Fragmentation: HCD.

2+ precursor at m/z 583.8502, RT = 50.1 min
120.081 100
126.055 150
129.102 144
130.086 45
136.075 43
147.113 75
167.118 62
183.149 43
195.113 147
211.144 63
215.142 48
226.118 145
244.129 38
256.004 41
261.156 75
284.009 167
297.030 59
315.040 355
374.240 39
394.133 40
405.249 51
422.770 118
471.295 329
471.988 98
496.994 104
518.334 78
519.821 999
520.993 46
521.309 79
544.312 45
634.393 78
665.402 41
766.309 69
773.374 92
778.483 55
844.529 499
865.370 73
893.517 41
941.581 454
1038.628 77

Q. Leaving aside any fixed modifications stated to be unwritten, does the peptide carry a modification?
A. Nope.

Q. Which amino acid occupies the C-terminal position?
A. Lysine [K].

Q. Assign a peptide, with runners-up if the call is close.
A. GAPPPLLFLNK
Confidence: 0.99

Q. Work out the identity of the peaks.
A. imm F at 120.081 | y1-H2O+ at 129.102 | y1-NH3+ at 130.086 | y1+ at 147.113 | internal-PP-CO at 167.118 | internal-PL-CO at 183.149 | internal-PP at 195.113 | internal-PL at 211.144 | b3+ at 226.118 | y2-NH3+ at 244.129 | y2+ at 261.156 | y3+ at 374.240 | internal-PPPL at 405.249 | y7++ at 422.770 | y8++ at 471.295 | internal-PPPLL at 518.334 | y9++ at 519.821 | y4+ at 521.309 | y5+ at 634.393 | internal-PPPLLF at 665.402 | y7+ at 844.529 | y8+ at 941.581 | y9+ at 1038.628